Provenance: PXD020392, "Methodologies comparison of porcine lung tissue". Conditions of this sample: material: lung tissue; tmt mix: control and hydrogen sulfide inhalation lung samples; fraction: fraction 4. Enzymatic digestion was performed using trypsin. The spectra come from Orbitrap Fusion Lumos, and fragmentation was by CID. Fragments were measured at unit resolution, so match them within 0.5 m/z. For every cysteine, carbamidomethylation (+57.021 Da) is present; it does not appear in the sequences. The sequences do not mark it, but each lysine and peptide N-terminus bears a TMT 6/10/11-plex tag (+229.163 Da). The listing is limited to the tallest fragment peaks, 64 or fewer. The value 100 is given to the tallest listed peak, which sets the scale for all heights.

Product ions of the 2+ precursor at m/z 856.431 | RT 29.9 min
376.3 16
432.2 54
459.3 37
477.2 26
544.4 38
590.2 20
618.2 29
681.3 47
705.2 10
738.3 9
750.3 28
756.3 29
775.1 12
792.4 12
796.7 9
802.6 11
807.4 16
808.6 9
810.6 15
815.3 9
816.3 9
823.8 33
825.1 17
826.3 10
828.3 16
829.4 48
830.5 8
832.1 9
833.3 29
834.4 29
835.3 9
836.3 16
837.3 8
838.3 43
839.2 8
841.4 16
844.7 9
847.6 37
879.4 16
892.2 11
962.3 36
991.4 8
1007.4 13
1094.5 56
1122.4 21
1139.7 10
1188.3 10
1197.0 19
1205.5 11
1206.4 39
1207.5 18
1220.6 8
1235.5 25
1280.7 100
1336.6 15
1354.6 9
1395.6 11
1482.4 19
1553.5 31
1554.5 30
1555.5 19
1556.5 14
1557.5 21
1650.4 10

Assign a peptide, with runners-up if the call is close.
SDGESQECITK
Estimated confidence: very strong

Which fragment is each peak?
376.3 y1+ +K, 477.2 y2+ +T, 750.3 y4+ +CI, 879.4 y5+ +E, 1007.4 y6+ +Q, 1094.5 y7+ +S, 1280.7 y9+ +GE, 1395.6 y10+ +D, 432.2 b2+ +SD, 618.2 b4+ +GE, 705.2 b5+ +S, 833.3 b6+ +Q, 962.3 b7+ +E, 1122.4 b8+ +C, 1235.5 b9+ +I, 1336.6 b10+ +T, 1205.5 y8-H2O+, 815.3 b6-H2O+, 816.3 b6-NH3+, 590.2 y3+ or a4+, 847.6 precursor-H2O++